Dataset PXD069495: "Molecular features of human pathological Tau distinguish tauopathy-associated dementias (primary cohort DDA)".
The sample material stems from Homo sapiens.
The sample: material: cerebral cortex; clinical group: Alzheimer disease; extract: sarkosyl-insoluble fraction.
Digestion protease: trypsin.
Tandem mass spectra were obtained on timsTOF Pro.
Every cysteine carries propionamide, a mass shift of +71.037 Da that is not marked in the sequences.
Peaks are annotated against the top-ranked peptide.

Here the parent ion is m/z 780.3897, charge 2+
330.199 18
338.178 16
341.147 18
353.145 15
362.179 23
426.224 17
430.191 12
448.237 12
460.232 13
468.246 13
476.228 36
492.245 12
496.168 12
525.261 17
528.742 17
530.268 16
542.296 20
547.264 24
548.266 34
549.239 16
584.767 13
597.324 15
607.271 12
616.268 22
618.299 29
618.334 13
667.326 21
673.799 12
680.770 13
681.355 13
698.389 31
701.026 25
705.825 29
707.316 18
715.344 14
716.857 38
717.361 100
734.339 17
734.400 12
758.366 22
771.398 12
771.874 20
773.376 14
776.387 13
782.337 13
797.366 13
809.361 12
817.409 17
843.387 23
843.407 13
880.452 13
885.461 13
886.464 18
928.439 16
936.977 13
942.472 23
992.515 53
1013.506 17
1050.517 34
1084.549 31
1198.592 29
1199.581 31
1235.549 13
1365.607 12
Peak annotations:
  338.178 y2
  362.179 b3
  476.228 b4
  547.264 b5
  616.268 y4
  618.299 b6
  715.344 y5
  716.857 y12++
  717.361 b7
  771.874 prec-NH3++
  843.407 y6
  942.472 y7
  1013.506 y8
  1084.549 y9
  1198.592 y10
Best match: [Formyl]-VPHNAAVQVYDYR - fairly confident, 90%
Mods: formylation on the N-terminus; Protein match: Major vault protein (MVP, Q14764); Location: 462-474; Organism: Homo sapiens; Residues the ladder does not order: P2-H3, Y10-D11, Y12-R13